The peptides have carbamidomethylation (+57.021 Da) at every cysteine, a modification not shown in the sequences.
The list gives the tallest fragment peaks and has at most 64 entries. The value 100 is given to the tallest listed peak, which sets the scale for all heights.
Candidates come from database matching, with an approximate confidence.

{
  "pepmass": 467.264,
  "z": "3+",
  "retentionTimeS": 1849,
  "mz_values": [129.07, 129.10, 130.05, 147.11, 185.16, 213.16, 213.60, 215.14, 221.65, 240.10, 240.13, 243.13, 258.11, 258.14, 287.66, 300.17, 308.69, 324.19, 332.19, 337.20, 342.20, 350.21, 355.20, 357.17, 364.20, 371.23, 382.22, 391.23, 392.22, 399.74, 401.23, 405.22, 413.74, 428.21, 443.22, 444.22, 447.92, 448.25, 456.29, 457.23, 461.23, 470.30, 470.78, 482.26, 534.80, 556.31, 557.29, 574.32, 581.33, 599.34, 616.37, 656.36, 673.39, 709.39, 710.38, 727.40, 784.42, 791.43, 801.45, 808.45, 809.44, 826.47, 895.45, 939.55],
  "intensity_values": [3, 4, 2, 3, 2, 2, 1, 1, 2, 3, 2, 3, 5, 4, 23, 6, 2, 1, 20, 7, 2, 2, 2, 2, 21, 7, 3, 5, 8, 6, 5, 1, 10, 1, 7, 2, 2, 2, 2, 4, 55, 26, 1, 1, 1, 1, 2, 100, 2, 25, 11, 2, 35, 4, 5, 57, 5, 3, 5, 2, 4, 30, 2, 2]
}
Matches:
1) KELVEQVIEGQK [almost certain]
Elemental formula: C61H106N16O21
Backbone bonds with an ion: 9 of 11
Neutral mass: 1398.770 Da
Annotated peaks: 147.11 (y1), 332.19 (y3), 461.23 (y4), 574.32 (y5), 287.66 (y5²⁺), 673.39 (y6), 337.20 (y6²⁺), 801.45 (y7), 401.23 (y7²⁺), 258.14 (b2), 371.23 (b3), 470.30 (b4), 599.34 (b5), 300.17 (b5²⁺), 727.40 (b6), 364.20 (b6²⁺), 826.47 (b7), 413.74 (b7²⁺), 939.55 (b8), 534.80 (b9²⁺), 129.10 (y1-H2O), 443.22 (y4-H2O), 556.31 (y5-H2O), 557.29 (y5-NH3), 656.36 (y6-NH3), 784.42 (y7-NH3), 392.22 (y7-H2O²⁺), 457.23 (y8-NH3²⁺), 240.13 (b2-H2O), 581.33 (b5-H2O), 709.39 (b6-H2O), 710.38 (b6-NH3), 355.20 (b6-H2O²⁺), 808.45 (b7-H2O), 809.44 (b7-NH3), 405.22 (b7-NH3²⁺), 185.16 (int(LV-CO)), 213.16 (int(LV)), 215.14 (int(EL-CO)), 240.10 (int(EQ-H2O)), 243.13 (int(EL)), 258.11 (int(EQ)), 324.19 (int(ELV-H2O)), 342.20 (int(ELV)), 357.17 (int(VEQ))

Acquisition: Recorded for this sample: run type: standard. The fragmentation method was HCD. No biological sample was used; the peptides were synthesised.